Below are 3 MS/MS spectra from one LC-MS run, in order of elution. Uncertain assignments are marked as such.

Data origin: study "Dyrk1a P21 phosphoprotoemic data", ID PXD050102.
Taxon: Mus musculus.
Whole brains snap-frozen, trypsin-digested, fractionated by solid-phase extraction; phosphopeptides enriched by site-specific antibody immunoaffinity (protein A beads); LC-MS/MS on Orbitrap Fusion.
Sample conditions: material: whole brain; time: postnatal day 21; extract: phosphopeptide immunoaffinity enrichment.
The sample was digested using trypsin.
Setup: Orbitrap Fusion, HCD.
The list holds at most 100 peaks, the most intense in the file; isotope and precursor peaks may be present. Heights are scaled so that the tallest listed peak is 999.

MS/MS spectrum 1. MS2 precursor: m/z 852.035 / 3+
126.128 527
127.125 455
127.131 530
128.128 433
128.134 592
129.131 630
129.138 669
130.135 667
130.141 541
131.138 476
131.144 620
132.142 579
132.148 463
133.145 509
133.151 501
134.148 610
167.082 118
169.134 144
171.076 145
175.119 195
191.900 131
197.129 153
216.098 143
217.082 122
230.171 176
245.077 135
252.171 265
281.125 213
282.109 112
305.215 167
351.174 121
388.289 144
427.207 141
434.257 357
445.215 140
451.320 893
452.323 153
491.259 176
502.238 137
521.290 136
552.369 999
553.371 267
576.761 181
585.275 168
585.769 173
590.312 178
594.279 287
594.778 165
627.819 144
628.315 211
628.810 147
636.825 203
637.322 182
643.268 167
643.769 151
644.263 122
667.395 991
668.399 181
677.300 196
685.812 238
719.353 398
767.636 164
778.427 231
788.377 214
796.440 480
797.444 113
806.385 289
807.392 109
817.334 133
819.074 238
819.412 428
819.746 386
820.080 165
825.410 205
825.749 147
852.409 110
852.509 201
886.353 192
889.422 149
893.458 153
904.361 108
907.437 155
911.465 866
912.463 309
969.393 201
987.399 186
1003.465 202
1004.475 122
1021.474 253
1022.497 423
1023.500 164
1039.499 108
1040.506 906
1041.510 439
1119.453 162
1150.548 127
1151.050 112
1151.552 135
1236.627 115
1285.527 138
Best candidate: (+304.21)-ESS(+79.97)ESTNTT(+79.97)IEDEDTK(+304.21) (confidence 70%); or (+304.21)-ESS(+79.97)ESTNT(+79.97)TIEDEDTK(+304.21) (confidence 25%)
Organism: Mus musculus; Neutral mass: 2553.083 Da
Matched peaks under the best match: 552.369: y2+; 667.395: y3+; 1040.506: y6+; 451.320: y1+; 911.465: y5+; 129.138: reporter; 130.135: reporter; 129.131: reporter; 131.144: reporter; 134.148: reporter; 128.134: reporter; 132.142: reporter; 130.141: reporter; 127.131: reporter; 126.128: reporter; 133.145: reporter; 133.151: reporter; 796.440: y4+; 131.138: reporter; 132.148: reporter; 127.125: reporter; 1041.510: y6+ iso1; 128.128: reporter; 1022.497: y6-H2O+; 719.353: b4-H3PO4+; 434.257: b1+; 912.463: y5+ iso1; 806.385: b5-H3PO4+; 553.371: y2+ iso1; 1021.474: b7-H3PO4+; 778.427: y4-H2O+; 886.353: b5-H2O+; 987.399: b6-H2O+; 668.399: y3+ iso1; 590.312: b3-H3PO4+; 305.215: whole tag; 1023.500: y6-H2O+ iso1; 1119.453: b7+; 907.437: b6-H3PO4+; 452.323: y1+ iso1; 893.458: y5-H2O+; 216.098: internal TN; 521.290: b2+; 245.077: internal ED; 817.334: b4+; 217.082: internal ES; 1236.627: y8-H3PO4+; 797.444: y4+ iso1; 807.392: b5-H3PO4+ iso1; 904.361: b5+

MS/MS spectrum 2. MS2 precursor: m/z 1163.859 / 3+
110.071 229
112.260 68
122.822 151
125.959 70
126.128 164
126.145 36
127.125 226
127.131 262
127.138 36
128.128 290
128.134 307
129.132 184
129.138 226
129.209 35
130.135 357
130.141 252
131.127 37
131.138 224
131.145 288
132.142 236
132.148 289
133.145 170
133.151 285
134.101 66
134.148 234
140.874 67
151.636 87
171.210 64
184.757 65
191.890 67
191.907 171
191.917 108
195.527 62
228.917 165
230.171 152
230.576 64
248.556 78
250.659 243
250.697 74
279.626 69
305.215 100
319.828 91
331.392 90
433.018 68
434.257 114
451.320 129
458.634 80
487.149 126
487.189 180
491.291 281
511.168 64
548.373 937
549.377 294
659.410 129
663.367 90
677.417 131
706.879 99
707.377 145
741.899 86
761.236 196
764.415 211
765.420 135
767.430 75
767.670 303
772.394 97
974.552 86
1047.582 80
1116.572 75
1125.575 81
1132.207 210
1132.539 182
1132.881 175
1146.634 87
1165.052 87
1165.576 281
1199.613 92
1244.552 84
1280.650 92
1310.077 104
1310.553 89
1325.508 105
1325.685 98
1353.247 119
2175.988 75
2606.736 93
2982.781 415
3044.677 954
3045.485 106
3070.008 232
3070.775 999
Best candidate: (+304.21)-ETQTPLATHQS(+79.97)EEDEEDEEMVEPK(+304.21) (confidence 85%); or (+304.21)-ETQTPLAT(+79.97)HQSEEDEEDEEMVEPK(+304.21) (confidence 5%)
Matched intensity: 44%; Organism: Mus musculus; Neutral mass: 3488.555 Da
Matched peaks under the best match: 548.373: y2+; 130.135: reporter; 128.134: reporter; 549.377: y2+ iso1; 128.128: reporter; 132.148: reporter; 131.145: reporter; 133.151: reporter; 127.131: reporter; 130.141: reporter; 132.142: reporter; 134.148: reporter; 110.071: imm. H; 129.138: reporter; 127.125: reporter; 131.138: reporter; 764.415: b4+; 129.132: reporter; 133.145: reporter; 126.128: reporter; 765.420: b4+ iso1; 677.417: y3+; 451.320: y1+; 659.410: y3-H2O+; 434.257: b1+; 305.215: whole tag; 1280.650: y8+; 663.367: b3+; 1146.634: b8+; 974.552: b6+; 127.138: reporter

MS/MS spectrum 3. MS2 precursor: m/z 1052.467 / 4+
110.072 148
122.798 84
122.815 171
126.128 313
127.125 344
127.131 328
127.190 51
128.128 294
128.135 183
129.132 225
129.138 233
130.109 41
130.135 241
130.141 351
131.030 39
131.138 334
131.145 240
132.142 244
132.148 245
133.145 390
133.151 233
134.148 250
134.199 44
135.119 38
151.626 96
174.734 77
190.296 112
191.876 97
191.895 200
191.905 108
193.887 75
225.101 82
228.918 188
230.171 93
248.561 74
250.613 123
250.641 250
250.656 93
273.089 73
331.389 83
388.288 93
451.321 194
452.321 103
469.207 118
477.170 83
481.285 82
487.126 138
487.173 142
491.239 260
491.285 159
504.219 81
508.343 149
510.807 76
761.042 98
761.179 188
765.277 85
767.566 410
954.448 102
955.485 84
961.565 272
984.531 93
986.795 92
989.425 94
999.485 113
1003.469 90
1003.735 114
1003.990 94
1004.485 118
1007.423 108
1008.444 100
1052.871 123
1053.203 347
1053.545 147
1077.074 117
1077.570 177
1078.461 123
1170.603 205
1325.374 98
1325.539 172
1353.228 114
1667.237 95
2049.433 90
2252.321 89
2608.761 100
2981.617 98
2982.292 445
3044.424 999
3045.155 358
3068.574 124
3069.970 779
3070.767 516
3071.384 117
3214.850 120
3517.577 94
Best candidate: (+304.21)-GGQDDDDAET(+79.97)GLT(+79.97)EGEGEGEEEK(+304.21)EPENLGK(+304.21) (confidence 60%)
Neutral mass: 4205.839 Da
Matched peaks: 133.145: reporter; 130.141: reporter; 127.125: reporter; 131.138: reporter; 127.131: reporter; 126.128: reporter; 128.128: reporter; 961.565: y6+; 134.148: reporter; 132.148: reporter; 132.142: reporter; 130.135: reporter; 131.145: reporter; 133.151: reporter; 129.138: reporter; 129.132: reporter; 451.321: y1+; 128.135: reporter; 1077.570: y14++ iso1; 508.343: y2+; 1078.461: b8+; 1077.074: y14++; 1007.423: b7+; 452.321: y1+ iso1; 481.285: y6++